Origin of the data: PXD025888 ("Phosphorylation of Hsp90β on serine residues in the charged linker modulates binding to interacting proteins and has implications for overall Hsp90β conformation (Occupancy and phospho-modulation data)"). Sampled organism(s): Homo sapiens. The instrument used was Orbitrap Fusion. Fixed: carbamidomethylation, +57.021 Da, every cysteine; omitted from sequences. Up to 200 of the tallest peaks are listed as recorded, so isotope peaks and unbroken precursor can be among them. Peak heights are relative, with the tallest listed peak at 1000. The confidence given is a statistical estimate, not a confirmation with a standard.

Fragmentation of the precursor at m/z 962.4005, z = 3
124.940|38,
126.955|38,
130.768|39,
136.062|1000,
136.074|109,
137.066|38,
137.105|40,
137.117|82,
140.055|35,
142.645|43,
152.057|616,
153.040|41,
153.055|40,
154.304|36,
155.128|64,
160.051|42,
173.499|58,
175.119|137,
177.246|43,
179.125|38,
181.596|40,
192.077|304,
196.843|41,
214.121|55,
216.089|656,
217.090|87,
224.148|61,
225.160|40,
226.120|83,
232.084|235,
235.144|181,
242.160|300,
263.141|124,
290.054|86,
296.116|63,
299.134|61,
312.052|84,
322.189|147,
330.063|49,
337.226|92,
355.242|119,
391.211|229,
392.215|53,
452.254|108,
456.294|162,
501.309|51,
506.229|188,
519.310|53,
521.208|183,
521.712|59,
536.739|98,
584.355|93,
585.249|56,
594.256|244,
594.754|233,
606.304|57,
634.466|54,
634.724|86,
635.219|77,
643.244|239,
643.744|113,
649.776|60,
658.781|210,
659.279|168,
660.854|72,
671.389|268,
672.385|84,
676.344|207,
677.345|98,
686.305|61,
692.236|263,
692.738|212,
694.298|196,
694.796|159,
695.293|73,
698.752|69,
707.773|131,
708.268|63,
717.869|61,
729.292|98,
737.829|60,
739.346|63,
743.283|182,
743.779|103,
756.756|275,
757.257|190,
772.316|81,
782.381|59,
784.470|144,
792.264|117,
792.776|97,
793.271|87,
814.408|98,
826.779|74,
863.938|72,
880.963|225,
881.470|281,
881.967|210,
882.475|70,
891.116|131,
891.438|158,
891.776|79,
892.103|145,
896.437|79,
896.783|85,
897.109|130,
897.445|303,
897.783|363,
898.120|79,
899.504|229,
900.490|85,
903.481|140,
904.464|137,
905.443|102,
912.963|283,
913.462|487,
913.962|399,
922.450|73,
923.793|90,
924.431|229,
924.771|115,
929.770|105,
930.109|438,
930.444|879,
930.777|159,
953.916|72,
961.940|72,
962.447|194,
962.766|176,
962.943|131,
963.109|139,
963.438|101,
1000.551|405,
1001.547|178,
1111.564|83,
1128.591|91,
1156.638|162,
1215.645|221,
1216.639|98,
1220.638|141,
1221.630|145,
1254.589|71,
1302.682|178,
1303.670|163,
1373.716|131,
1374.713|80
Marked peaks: 137.117 y1-18, 155.128 y1, 224.148 y2-18, 242.160 y2, 337.226 b3, 355.242 y3, 452.254 b4, 456.294 y4, 521.208 b9-98(2+), 521.712 b9-98(2+) M+1, 584.355 y5, 634.724 b10(2+), 635.219 b10(2+) M+1, 643.244 b11-98(2+), 643.744 b11-98(2+) M+1, 671.389 y6, 672.385 y6 M+1, 676.344 b6, 677.345 b6 M+1, 692.236 b11(2+), 692.738 b11(2+) M+1, 707.773 b12-98(2+), 708.268 b12-98(2+) M+1, 743.283 b13-98(2+), 743.779 b13-98(2+) M+1, 756.756 b12(2+), 757.257 b12(2+) M+1, 784.470 y7, 792.264 b13(2+), 792.776 b13(2+) M+1, 793.271 b13(2+) M+2, 826.779 b14-18(2+), 899.504 y8, 929.770 parent-98(3+), 1000.551 y9, 1001.547 y9 M+1, 1111.564 y10-17, 1128.591 y10, 1215.645 y11, 1216.639 y11 M+1, 1302.682 y12, 1303.670 y12 M+1, 1373.716 y13, 1374.713 y13 M+1
Proposed sequence: GLR(+10)DSHS(ph)S(ph)EEDEASSQTDLSQTISK(+8) (0.80); else GLR(+10)DS(ph)HS(ph)SEEDEASSQTDLSQTISK(+8) (0.10); else GLR(+10)DS(ph)HSS(ph)EEDEASSQTDLSQTISK(+8) (0.10)
Same sequence; the site is what is uncertain.
Organism: Homo sapiens; Measured neutral mass: 2884.180 Da